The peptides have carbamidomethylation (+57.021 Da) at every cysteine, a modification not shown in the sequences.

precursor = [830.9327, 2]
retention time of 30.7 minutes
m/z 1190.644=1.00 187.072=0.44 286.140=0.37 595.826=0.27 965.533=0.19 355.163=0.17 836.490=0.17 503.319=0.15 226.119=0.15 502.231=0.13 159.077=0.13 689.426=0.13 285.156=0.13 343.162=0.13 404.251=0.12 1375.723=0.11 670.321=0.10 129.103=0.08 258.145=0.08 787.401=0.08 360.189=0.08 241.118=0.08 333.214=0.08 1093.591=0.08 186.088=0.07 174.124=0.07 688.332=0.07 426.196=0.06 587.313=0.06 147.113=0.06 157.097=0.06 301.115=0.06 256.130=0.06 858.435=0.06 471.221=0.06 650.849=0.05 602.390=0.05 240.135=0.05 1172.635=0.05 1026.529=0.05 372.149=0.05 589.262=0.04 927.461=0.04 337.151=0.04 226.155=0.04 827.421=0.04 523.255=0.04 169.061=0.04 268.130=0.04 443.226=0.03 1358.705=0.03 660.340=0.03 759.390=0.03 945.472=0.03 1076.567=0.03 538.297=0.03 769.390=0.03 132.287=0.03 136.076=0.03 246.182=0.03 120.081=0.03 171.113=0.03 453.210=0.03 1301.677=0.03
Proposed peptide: DAVGQPQEFSVVASVK, probability 99%
Monoisotopic mass: 1659.8468 Da
Precursor error: +2.4 ppm
Matched intensity: 82%
Backbone bonds with an ion: 14 of 15
Residues whose order the peaks leave open: D1-A2
Peaks accounted for: 1190.644 is y11, 187.072 is b2, 286.140 is b3, 595.826 is y11^2, 965.533 is y9, 355.163 is internal-PQE, 836.490 is y8, 503.319 is y5, 226.119 is internal-QP, 502.231 is internal-PQEF, 159.077 is a2, 689.426 is y7, 285.156 is internal-VGQ, 343.162 is b4, 404.251 is y4, 1375.723 is y13, 129.103 is y1-18, 258.145 is a3, 333.214 is y3, 1093.591 is y10, 186.088 is internal-GQ, 688.332 is internal-PQEFSV, 587.313 is y11-17^2, 147.113 is y1, 157.097 is internal-VG, 471.221 is b5, 650.849 is y12-18^2, 602.390 is y6, 1172.635 is y11-18, 589.262 is internal-PQEFS, 337.151 is internal-PQE-18, 169.061 is b2-18, 268.130 is b3-18, 443.226 is a5, 1358.705 is y13-17, 1076.567 is y10-17, 538.297 is y10-18^2, 246.182 is y2, 120.081 is immonium F, 171.113 is internal-AV, 453.210 is b5-18, 1301.677 is y12-17

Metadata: Material from Ursus arctos arctos was analysed. Conditions of this sample: material: blood plasma (EDTA); extract: 50K MWCO filter permeate. Proteins were cut into peptides with trypsin. Run on Q Exactive HF, fragmented with HCD.